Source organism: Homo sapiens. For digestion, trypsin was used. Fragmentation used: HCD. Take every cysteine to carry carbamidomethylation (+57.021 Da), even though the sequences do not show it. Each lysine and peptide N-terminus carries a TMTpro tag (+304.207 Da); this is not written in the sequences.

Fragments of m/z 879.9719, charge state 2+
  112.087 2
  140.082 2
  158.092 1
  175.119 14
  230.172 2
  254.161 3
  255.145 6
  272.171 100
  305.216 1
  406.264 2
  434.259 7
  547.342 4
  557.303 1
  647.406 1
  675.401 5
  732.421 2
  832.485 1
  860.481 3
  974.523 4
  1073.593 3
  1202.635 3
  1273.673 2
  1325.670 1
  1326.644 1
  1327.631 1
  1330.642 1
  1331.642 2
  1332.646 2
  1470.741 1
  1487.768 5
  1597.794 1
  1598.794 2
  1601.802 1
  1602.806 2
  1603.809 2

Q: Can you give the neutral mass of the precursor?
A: The m/z less the proton mass (1.00728), all multiplied by 2, is 1757.929 Da.

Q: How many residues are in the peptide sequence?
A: 13 amino acid residues.

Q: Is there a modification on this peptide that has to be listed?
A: No, none.

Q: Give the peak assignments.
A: y_2 (272.171); y_1 (175.119); b_1 (434.259); y_2-17 (255.145); b_3 (675.401); b_11 (1487.768); b_6 (974.523); b_2 (547.342); y_2-18 (254.161); b_5 (860.481); b_7 (1073.593); b_8 (1202.635); b_4 (732.421); a_1 (406.264); b_9 (1273.673); R-17 immonium (112.087); y_1-17 (158.092); b_11-17 (1470.741); y_5 (557.303); a_3 (647.406); a_5 (832.485); whole tag (305.216)

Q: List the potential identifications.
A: ELQGQNVEAVDPR
Probability correct: 99%